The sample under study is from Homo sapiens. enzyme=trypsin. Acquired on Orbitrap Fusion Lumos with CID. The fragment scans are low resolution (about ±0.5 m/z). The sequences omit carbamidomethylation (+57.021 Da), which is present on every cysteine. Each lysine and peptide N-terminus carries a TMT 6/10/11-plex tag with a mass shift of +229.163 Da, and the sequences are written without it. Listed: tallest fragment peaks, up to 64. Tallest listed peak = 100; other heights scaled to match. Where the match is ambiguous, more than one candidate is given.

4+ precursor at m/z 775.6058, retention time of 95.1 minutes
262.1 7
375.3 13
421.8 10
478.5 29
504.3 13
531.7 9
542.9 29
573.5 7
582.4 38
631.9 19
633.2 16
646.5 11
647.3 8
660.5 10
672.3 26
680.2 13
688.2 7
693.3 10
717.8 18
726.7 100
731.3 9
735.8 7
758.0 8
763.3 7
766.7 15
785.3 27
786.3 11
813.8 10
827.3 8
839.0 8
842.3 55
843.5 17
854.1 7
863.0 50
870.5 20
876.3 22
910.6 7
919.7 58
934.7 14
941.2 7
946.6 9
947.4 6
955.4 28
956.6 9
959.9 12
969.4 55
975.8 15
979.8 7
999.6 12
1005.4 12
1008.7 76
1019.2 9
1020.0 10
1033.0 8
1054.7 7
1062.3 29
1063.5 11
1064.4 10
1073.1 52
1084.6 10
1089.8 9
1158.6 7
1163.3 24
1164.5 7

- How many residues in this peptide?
  26 amino acid residues.

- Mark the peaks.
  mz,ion
262.1,y2+
504.3,y4+
531.7,y9++
582.4,y10++
631.9,y11++
633.2,y5+
672.3,b4+
688.2,y12++
785.3,b5+
786.3,b5+ isotope
813.8,b14-H3PO4++
827.3,b13++
839.0,y15++
842.3,b6+
843.5,b6+ isotope
863.0,b14++
870.5,b15-H3PO4++
876.3,y7+
919.7,b15++ or b16-H3PO4++
955.4,b7+
956.6,b7+ isotope
969.4,b16++
979.8,y17++
1005.4,y8+
1008.7,y18++
1062.3,y9+
1073.1,y19++
1084.6,b8+
1163.3,y10+
1164.5,y10+ isotope

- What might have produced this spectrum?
  IAEEIGIEGS(+79.97)DDDALVTGEQDEELSR (confidence 99%)

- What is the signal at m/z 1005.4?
  That peak, m/z 1005.4, is y8+: the last 8 residues (EQDEELSR), charge 1+.

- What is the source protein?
  PAX3- and PAX7-binding protein 1 (PAXBP1, Q9Y5B6), residues 286 to 311.

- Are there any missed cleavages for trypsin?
  No missed sites.

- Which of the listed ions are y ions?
  y2, y4, y5, y7, y8, y9, y10, y11, y12, y15, y17, y18 and y19.